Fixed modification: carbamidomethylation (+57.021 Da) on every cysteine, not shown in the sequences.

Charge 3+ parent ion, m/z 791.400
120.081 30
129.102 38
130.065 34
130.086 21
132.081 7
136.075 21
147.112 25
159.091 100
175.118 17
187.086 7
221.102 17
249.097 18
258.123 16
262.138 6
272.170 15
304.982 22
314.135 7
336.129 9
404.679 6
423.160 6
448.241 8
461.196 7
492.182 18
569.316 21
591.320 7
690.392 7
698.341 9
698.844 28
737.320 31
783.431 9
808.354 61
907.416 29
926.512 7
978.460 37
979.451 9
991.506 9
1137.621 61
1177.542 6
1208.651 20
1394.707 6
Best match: [-17.0265]-QHSSSINAVAWAPSGLHVVSVDK (prob. 99%)
Modifications: cyclisation to pyroglutamate on the N-terminus | Formula: C105H162N30O33 | Theoretical neutral mass: 2371.1921 Da | Matched intensity: 69% | Cleavages seen: 13 of 22 | Protein: Autophagy-related protein 16-1 (Atg16l1, Q8C0J2) | Stretches of unproven order: Q1-H2, S5-N7, P13-L16, H17-V19, S20-V21
Peak labels: 147.112 [y1]; 262.138 [y2]; 448.241 [y4]; 783.431 [y7]; 1137.621 [y11]; 569.316 [y11^2]; 1208.651 [y12]; 249.097 [b2]; 336.129 [b3]; 423.160 [b4]; 737.320 [b7]; 808.354 [b8]; 404.679 [b8^2]; 907.416 [b9]; 978.460 [b10]; 129.102 [y1-H2O]; 130.086 [y1-NH3]; 492.182 [b5-H2O]; 221.102 [a2]; 258.123 [int(AW)]; 591.320 [int(PSGLHV)]; 159.091 [Imm-W]

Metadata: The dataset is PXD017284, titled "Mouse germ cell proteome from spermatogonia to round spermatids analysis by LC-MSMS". Origin (species): Mus musculus. Conditions of this sample: material: male germ cells; fraction: fraction 4. For digestion, trypsin was used. Acquisition details: instrument Q Exactive HF, fragmentation HCD.